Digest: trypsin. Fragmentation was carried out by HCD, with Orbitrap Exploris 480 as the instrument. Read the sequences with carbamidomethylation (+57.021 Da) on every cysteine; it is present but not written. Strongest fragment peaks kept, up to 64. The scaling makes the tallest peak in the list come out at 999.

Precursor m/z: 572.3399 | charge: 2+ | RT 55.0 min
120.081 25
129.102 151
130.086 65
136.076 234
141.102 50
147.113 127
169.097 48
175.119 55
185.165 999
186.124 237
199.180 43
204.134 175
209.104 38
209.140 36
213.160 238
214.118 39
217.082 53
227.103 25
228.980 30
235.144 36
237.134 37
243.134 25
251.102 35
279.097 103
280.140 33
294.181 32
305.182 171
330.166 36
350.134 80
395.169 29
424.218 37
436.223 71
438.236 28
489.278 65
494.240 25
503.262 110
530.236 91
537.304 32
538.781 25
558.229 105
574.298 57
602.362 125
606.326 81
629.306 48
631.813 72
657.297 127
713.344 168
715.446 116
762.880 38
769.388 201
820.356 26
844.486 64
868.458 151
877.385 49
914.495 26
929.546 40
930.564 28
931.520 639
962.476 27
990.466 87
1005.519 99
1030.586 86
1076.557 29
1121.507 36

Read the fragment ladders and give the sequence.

Neutral mass 1142.665 Da (precursor m/z 572.3399, 2+).

y series, reading in from the C-terminus, initial value water plus a proton (19.018):
y1 175.119: +156.101 = R
y ion 489.278: +314.159 = a mass that would fit K + W
y ion 602.362: +113.084 = L/I
y ion 715.446: +113.084 = L/I
y ion 844.486: +129.040 = E
y ion 931.520: +87.034 = S
y ion 1030.586: +99.066 = V
Remainder from the last y ion to MH+: 113.09 = L/I

Putting the steps together: LVSELL<gap 314.159>R. This is not a full sequence. L stands for leucine or isoleucine, which have the same mass.

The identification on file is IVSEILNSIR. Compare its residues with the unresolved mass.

NSI weighs 314.159, for the gap of 314.159.
Whole peptide: calculated 1142.666 Da, measured 1142.665.

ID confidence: 0.99
Marked peaks: y(1) 175.119, a(2) 185.165, b(2) 213.160, int SEI 330.166, y(4) 489.278, y(5) 602.362, y(6) 715.446, y(7) 844.486, y(8)-17 914.495, y(8) 931.520, y(9) 1030.586